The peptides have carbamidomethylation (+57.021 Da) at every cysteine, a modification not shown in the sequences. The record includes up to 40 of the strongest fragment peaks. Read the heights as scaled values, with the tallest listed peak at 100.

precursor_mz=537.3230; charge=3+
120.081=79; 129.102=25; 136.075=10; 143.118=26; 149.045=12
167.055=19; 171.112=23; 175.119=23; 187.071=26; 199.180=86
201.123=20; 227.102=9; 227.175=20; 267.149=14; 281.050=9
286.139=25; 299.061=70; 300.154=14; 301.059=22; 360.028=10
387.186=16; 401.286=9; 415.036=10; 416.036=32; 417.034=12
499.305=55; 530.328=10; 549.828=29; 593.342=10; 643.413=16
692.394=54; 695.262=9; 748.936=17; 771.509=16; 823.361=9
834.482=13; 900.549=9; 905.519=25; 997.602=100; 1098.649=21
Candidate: ILGEVTPEKLEILR
ID confidence: confident, 99%
Modified residues: none; Formula: C73H128N18O22; Calculated mass: 1608.9451 Da; Error: +1.3 ppm; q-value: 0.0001; Measured neutral mass: 1608.947 Da; Residues whose order the peaks leave open: G3-V5
Peak assignments: 997.60 [y_8], 199.18 [a_2], 499.31 [y_8++], 692.39 [y_12++], 549.83 [y_9++], 187.07 [internal-GE], 143.12 [internal-LG-CO], 286.14 [internal-GEV], 171.11 [internal-LG], 175.12 [y_1], 1098.65 [y_9], 227.18 [b_2], 201.12 [internal-VT], 748.94 [y_13++], 771.51 [y_6], 643.41 [y_5], 387.19 [internal-GEVT], 300.15 [internal-LGE], 530.33 [y_4], 900.55 [y_7], 401.29 [y_3], 227.10 [internal-PE]

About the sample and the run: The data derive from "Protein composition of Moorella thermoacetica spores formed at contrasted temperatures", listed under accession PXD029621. Organism(s): Moorella thermoacetica ATCC 39073. Conditions of this sample: strain: ATCC 39073; material: spores; treatment: sporulation at 55 °C; medium: meat liver agar; extract: total spore protein extract. The proteins underwent trypsin digestion. MS/MS on Exactive Plus, fragmentation by HCD.